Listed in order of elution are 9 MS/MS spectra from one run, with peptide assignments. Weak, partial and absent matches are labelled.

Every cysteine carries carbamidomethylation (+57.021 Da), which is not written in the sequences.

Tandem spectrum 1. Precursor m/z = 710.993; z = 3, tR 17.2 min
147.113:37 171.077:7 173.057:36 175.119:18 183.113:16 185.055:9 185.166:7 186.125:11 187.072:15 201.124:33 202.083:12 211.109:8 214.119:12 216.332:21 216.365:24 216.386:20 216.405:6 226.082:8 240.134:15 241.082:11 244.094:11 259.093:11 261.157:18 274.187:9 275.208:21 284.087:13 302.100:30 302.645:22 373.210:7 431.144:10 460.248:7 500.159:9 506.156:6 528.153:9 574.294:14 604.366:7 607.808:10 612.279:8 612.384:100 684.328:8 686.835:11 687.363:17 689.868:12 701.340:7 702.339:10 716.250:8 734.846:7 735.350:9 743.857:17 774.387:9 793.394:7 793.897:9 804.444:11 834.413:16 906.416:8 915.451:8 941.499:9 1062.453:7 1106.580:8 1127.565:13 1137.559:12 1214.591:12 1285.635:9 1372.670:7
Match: DGEENVNSASGEHAESLEKK with an M+1 precursor
P(correct): 98%
PTMs: none
Explained intensity: 34%
Interpreted peaks: y1 at 147.113 | y2 at 275.208 | y5 at 604.366 | y7 at 804.444 | y8 at 941.499 | y10 at 1127.565 | y11 at 1214.591 | y11 2+ at 607.808 | y12 at 1285.635 | y13 at 1372.670 | y13 2+ at 686.835 | y14 2+ at 743.857 | y15 2+ at 793.394 | b2 at 173.057 | b3 at 302.100 | b4 at 431.144 | y14-H2O 2+ at 734.846 | y14-NH3 2+ at 735.350 | y17-NH3 2+ at 906.416 | b3-H2O at 284.087 | b5-NH3 at 528.153 | y15 2+ 13C at 793.897

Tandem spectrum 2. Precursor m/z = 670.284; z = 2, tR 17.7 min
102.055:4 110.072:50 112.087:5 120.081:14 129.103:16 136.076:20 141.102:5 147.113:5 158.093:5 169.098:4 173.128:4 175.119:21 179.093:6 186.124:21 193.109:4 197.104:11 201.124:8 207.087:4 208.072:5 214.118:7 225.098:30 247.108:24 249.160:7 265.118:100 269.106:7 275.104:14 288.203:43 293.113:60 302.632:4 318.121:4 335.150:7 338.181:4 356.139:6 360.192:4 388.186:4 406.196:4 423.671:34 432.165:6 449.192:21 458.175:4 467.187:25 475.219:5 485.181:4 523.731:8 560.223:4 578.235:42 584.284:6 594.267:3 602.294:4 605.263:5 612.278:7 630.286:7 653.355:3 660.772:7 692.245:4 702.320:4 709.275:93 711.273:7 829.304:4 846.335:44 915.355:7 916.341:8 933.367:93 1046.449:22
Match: EYISHMENCR with an M+1 precursor
P(correct): 99%
PTMs: only the fixed ones
Explained intensity: 81%
Interpreted peaks: y1 at 175.119 | y2 at 335.150 | y3 at 449.192 | y4 at 578.235 | y5 at 709.275 | y6 at 846.335 | y6 2+ at 423.671 | y7 at 933.367 | y7 2+ at 467.187 | y8 at 1046.449 | y8 2+ at 523.731 | y9 2+ at 605.263 | b2 at 293.113 | b3 at 406.196 | b5 at 630.286 | y1-NH3 at 158.093 | y2-NH3 at 318.121 | y3-NH3 at 432.165 | y4-H2O at 560.223 | y5-NH3 at 692.245 | y6-NH3 at 829.304 | y7-H2O at 915.355 | y7-NH3 at 916.341 | b2-H2O at 275.104 | b3-H2O at 388.186 | b4-H2O at 475.219 | b5-H2O at 612.278 | a1 at 102.055 | a2 at 265.118 | a5 at 602.294 | prec-H2O 2+ at 660.772 | int(IS-CO) at 173.128 | int(SH-CO) at 197.104 | int(IS) at 201.124 | int(SH-H2O) at 207.087 | int(SH) at 225.098 | int(HM) at 269.106 | int(ISH) at 338.181 | int(SHM) at 356.139 | int(SHME) at 485.181 | H immonium at 110.072 | R-NH3 immonium at 112.087 | Y immonium at 136.076

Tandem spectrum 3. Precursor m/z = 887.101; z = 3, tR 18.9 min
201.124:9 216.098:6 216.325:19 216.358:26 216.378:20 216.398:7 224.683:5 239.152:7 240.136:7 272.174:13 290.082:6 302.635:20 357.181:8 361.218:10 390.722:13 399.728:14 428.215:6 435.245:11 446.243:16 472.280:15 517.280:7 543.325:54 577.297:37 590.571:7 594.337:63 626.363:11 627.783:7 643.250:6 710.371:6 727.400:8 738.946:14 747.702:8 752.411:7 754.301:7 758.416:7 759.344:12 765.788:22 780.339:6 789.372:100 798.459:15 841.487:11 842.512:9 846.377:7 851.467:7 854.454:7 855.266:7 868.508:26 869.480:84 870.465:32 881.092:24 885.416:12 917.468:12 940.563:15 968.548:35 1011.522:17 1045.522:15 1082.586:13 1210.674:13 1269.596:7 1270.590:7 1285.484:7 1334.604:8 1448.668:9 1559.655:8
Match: RVVAAETAAVNQNCEQKPDSEVSR with an M+1 precursor
P(correct): 90%
Other contenders: RVVAAETAAVNQN[Deamidated]CEQKPDSEVSR, 5%
PTMs: only the fixed ones
Explained intensity: 49%
Interpreted peaks (top candidate): y3 at 361.218 | y5 at 577.297 | y7 at 789.372 | y8 at 917.468 | y9 at 1045.522 | y11 at 1334.604 | y12 at 1448.668 | b6 at 626.363 | b7 at 727.400 | b8 at 798.459 | b8 2+ at 399.728 | b9 at 869.480 | b9 2+ at 435.245 | b10 at 968.548 | b11 at 1082.586 | b12 at 1210.674 | y13-NH3 at 1559.655 | y13-NH3 2+ at 780.339 | b2-NH3 at 239.152 | b7-NH3 at 710.371 | b8-H2O 2+ at 390.722 | b9-H2O at 851.467 | a9 at 841.487 | a10 at 940.563 | prec-NH3 3+ at 881.092 | int(CE) at 290.082 | int(KPDS) at 428.215

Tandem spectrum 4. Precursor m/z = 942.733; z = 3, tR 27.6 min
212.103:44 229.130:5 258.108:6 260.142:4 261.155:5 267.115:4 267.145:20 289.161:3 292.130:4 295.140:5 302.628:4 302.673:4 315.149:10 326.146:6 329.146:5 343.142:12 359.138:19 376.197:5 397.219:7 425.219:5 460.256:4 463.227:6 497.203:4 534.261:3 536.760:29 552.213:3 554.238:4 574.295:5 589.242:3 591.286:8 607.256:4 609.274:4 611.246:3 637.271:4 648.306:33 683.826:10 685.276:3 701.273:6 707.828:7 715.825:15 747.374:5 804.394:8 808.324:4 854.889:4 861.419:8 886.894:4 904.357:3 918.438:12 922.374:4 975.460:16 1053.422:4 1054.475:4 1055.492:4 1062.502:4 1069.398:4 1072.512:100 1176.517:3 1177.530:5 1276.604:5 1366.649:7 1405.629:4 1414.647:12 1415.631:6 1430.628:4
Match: MYQEAGGAGGMPGGM[Oxidation]PGGMPGGGGVGGASSGGR with an M+1 precursor
P(correct): 80%
Other contenders: MYQEAGGAGGMPGGMPGGM[Oxidation]PGGGGVGGASSGGR with an M+1 precursor, 15%
Interpreted peaks (top candidate): y3 at 289.161 | y4 at 376.197 | y5 at 463.227 | y6 at 534.261 | y7 at 591.286 | y8 at 648.306 | y9 at 747.374 | y10 at 804.394 | y11 at 861.419 | y12 at 918.438 | y13 at 975.460 | y14 at 1072.512 | y14 2+ at 536.760 | y18 at 1414.647 | y18 2+ at 707.828 | y22 2+ at 886.894 | b4 at 552.213 | b8 at 808.324 | b10 at 922.374 | b11 at 1053.422 | y14-NH3 at 1055.492 | y22-CH4SO 2+ at 854.889 | b10-H2O at 904.357 | a2 at 267.115 | int(PGG) at 212.103 | int(QE) at 258.108 | int(YQ) at 292.130 | int(PGGGG) at 326.146 | int(QEA) at 329.146 | int(GGMP) at 343.142 | int(PGGM[Oxidation]) at 359.138

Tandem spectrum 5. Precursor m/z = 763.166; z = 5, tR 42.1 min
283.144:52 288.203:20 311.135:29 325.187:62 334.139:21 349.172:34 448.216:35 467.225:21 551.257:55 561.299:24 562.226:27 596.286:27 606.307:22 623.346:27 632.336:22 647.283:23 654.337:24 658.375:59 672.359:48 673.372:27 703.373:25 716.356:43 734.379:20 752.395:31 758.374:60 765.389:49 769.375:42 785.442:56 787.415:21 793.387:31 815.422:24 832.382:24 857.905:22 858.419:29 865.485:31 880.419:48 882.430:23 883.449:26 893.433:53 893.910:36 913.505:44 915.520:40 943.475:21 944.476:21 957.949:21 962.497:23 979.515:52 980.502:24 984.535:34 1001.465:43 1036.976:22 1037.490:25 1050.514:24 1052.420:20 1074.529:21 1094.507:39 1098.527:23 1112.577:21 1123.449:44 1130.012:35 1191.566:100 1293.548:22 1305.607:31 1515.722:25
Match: KLLDDSLQAQQYFADASEAESWMHEKEPLVDSK with an M+3 precursor
P(correct): 90%
Other contenders: KLLDDSLQAQQ[Deamidated]YFADASEAESWMHEKEPLVDSK with an M+2 precursor, 5%
PTMs: none
Explained intensity: 33%
Interpreted peaks (top candidate): y3 at 349.172 | y6 at 658.375 | y7 at 787.415 | y8 at 915.520 | y13 2+ at 793.387 | y14 2+ at 857.905 | y15 2+ at 893.433 | y16 2+ at 957.949 | y17 2+ at 1001.465 | y18 2+ at 1036.976 | y19 2+ at 1094.507 | y20 2+ at 1130.012 | b6 at 672.359 | b7 at 785.442 | b8 at 913.505 | b9 at 984.535 | b10 at 1112.577 | b6-H2O at 654.337 | b23-H2O 2+ at 1305.607 | int(FAD) at 334.139

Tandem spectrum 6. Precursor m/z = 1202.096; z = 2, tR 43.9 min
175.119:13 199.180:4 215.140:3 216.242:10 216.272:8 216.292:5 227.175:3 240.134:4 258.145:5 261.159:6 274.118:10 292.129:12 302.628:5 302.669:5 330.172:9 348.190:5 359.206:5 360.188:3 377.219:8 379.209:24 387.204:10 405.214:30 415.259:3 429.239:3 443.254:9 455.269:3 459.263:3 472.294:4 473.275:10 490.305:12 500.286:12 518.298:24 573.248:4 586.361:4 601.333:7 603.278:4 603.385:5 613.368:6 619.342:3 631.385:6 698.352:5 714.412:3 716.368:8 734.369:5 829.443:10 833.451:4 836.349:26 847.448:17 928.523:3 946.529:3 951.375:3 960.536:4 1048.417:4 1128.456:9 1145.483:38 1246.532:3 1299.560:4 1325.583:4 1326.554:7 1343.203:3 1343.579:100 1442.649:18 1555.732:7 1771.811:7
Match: IGSFLITDIVPTPPDNCCQVR with an M+1 precursor
P(correct): 99%
PTMs: only the fixed ones
Explained intensity: 72%
Interpreted peaks: y1 at 175.119 | y6 at 836.349 | y7 at 951.375 | y8 at 1048.417 | y9 at 1145.483 | y10 at 1246.532 | y11 at 1343.579 | y12 at 1442.649 | y13 at 1555.732 | y15 at 1771.811 | b3 at 258.145 | b4 at 405.214 | b5 at 518.298 | b6 at 631.385 | b8 at 847.448 | b9 at 960.536 | y9-NH3 at 1128.456 | y11-H2O at 1325.583 | y11-NH3 at 1326.554 | b3-H2O at 240.134 | b4-H2O at 387.204 | b5-H2O at 500.286 | b6-H2O at 613.368 | b7-H2O at 714.412 | b8-H2O at 829.443 | a4 at 377.219 | a5 at 490.305 | a6 at 603.385 | int(LI-CO) at 199.180 | int(IT) at 215.140 | int(LI) at 227.175 | int(FL) at 261.159 | int(GSF-H2O) at 274.118 | int(GSF) at 292.129 | int(SFL) at 348.190

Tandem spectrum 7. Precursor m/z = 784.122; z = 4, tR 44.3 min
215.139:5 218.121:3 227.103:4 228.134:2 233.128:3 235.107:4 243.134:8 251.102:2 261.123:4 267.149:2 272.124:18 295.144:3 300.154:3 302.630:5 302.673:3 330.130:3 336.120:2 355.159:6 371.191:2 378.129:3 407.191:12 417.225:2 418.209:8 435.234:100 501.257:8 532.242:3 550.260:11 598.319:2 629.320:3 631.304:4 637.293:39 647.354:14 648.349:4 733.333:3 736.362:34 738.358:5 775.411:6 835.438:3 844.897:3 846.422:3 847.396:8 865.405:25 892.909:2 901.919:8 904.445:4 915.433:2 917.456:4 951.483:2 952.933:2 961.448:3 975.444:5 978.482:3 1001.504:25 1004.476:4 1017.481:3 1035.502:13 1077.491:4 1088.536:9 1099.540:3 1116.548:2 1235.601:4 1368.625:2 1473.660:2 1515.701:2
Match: VGDYPVFHKDDTVVDDFFGLEVSDPYR with an M+2 precursor
P(correct): 99%
PTMs: none
Explained intensity: 67%
Interpreted peaks: y3 at 435.234 | y3 2+ at 218.121 | y4 at 550.260 | y5 at 637.293 | y6 at 736.362 | y7 at 865.405 | y8 at 978.482 | y9 at 1035.502 | b3 at 272.124 | b5 at 532.242 | b6 at 631.304 | b8 at 915.433 | b16 2+ at 901.919 | b17 2+ at 975.444 | b19 2+ at 1077.491 | y3-H2O at 417.225 | y3-NH3 at 418.209 | y7-H2O at 847.396 | b16-H2O 2+ at 892.909 | int(LE-CO) at 215.139 | int(YP-CO) at 233.128 | int(LE) at 243.134 | int(YP) at 261.123 | int(FF-CO) at 267.149 | int(FF) at 295.144 | int(GLE) at 300.154 | int(VDD) at 330.130 | int(GDY) at 336.120 | int(DDF) at 378.129

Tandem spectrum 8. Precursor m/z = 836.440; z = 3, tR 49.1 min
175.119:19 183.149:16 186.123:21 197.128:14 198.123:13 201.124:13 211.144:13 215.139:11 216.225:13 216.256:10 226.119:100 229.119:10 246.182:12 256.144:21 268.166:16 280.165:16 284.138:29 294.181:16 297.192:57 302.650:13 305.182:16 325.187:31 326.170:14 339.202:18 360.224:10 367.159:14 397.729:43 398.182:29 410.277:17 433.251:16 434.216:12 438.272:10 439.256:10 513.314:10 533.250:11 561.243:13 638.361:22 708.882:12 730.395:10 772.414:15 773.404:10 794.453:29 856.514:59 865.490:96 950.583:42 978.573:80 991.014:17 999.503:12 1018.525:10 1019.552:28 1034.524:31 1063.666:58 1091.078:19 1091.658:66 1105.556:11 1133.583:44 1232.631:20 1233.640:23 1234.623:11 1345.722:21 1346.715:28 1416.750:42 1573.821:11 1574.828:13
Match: GPAVLSSGYVDILVDEMREINVK with an M+3 precursor
P(correct): 70%
Other contenders: GPAVLSSGYVDILVDEMREIN[Deamidated]VK with an M+2 precursor, 15%
Interpreted peaks (top candidate): y2 at 246.182 | y3 at 360.224 | y10 at 1232.631 | y11 at 1345.722 | y13 at 1573.821 | b3 at 226.119 | b4 at 325.187 | b5 at 438.272 | a3 at 198.123 | a4 at 297.192 | a5 at 410.277 | y10 13C at 1233.640 | y11 13C at 1346.715 | y13 13C at 1574.828

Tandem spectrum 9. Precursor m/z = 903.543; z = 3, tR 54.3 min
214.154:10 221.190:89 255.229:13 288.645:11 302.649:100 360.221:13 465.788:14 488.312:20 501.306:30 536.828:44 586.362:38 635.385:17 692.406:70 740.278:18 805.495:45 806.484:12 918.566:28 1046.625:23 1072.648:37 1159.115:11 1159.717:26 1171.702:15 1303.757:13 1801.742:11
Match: VTRSFLILAAVMFVLQIIGFSLLR with an M+1 precursor
P(correct): 90%
PTMs: none
Explained intensity: 58%
Interpreted peaks: y4 at 488.312 | y5 at 635.385 | y6 at 692.406 | y7 at 805.495 | y8 at 918.566 | y9 at 1046.625 | y10 at 1159.717 | b8 2+ at 465.788 | b9 2+ at 501.306 | b10 at 1072.648 | b10 2+ at 536.828 | b11 at 1171.702 | b11 2+ at 586.362

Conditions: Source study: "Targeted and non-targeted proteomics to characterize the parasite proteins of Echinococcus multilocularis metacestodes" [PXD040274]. Sample origin: Echinococcus multilocularis. Recorded for this sample: material: metacestode vesicle tissue; method: nanoLC C18, Q Exactive, data-dependent label-free. Proteolysis was carried out with trypsin. MS/MS fragmentation: HCD.